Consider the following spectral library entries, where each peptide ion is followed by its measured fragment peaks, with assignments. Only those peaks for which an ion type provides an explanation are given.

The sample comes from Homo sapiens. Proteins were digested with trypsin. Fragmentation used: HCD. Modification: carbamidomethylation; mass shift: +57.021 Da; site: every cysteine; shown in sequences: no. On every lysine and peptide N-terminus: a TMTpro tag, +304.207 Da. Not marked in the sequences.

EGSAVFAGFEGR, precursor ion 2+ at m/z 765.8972
- 112.087 117 imm. R-NH3
- 120.081 733 imm. F
- 158.093 246 y1-NH3
- 175.119 584 y1
- 215.114 157 y2-NH3
- 232.140 1000 y2
- 276.134 144 int(FAG)
- 305.215 323 intact tag
- 361.184 112 y3
- 406.264 154 a1
- 434.260 446 b1
- 491.278 90 b2
- 548.246 118 y5-NH3
- 565.270 225 y5
- 578.313 208 b3
- 621.355 124 a4
- 636.308 240 y6
- 649.349 596 b4
- 720.426 114 a5
- 748.417 822 b5
- 783.376 332 y7
- 882.443 197 y8
- 895.485 312 b6
- 953.483 171 y9
- 966.522 182 b7
- 1023.542 225 b8
- 1040.517 128 y10
- 1097.536 996 y11
Reliability: very high

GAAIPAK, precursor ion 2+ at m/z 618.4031
- 305.216 97 intact tag
- 362.237 116 b1
- 405.280 60 a2
- 433.275 249 b2
- 451.321 284 y1
- 476.317 91 a3
- 504.312 1000 b3
- 522.358 67 y2
- 601.404 17 y3-H2O
- 714.448 18 b5
- 732.495 119 y4
- 785.483 63 b6
- 803.534 44 y5
- 874.568 24 y6
Reliability: high

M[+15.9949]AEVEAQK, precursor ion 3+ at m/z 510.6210
- 281.679 141 y2-NH3^2+
- 305.215 269 intact tag
- 451.320 989 y1
- 452.251 453 b1
- 459.289 85 b2-CH4SO
- 523.287 541 b2
- 562.353 309 y2-NH3
- 579.378 277 y2
- 588.330 359 b3-CH4SO
- 624.335 107 a3
- 650.416 282 y3
- 652.329 1000 b3
- 687.401 118 b4-CH4SO
- 751.398 347 b4
- 761.449 93 y4-H2O
- 779.457 117 y4
- 816.441 141 b5-CH4SO
- 880.439 144 b5
Reliability: very high

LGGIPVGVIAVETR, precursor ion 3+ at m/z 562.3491
- 158.092 92 y1-NH3
- 175.119 189 y1
- 254.150 260 int(PVG)
- 276.167 234 y2
- 305.216 952 intact tag
- 418.299 213 b1
- 475.321 109 b2
- 504.278 156 y4
- 532.342 878 b3
- 575.313 434 y5
- 617.432 361 a4
- 645.427 1000 b4
- 688.399 357 y6
- 787.464 95 y7
- 844.486 691 y8
- 898.573 170 b7
- 943.554 155 y9
- 1040.608 122 y10
Reliability: very high